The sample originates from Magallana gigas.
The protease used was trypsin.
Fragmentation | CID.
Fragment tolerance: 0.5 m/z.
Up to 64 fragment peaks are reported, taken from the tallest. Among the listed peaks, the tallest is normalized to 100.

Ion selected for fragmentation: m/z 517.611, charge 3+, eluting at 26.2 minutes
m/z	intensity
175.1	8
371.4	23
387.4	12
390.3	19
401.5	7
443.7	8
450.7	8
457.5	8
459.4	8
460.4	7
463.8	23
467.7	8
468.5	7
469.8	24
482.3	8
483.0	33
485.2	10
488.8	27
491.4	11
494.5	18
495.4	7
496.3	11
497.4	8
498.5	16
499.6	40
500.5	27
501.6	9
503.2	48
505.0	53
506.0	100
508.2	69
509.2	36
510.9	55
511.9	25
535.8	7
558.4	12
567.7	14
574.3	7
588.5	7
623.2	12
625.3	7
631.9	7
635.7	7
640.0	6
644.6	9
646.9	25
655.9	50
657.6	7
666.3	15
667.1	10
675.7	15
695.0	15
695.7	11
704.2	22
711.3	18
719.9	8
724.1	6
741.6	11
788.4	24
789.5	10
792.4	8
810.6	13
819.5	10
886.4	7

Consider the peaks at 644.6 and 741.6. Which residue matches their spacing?
The match is proline (P): gap 97.0, residue mass 97.1.

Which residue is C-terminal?
Arginine, written R.

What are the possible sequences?
SGGSEKYTPKEVLR
P(correct): 99%

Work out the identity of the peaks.
- y1, 175.1
- y6++, 371.4
- y3, 387.4
- y11+++, 450.7
- y12+++, 469.8
- y13+++, 488.8
- y8++, 503.2
- y9++, 567.7
- y10++, 631.9
- y5, 644.6
- y11++, 675.7
- y12++, 704.2
- y6, 741.6
- b8-H2O, 792.4
- b8, 810.6

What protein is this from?
Sushi, von Willebrand factor type A, EGF and pentraxin domain-containing protein 1 (A0A8W8JQB4), residues 2725 to 2738 (not unique: other genes encoding it, 2).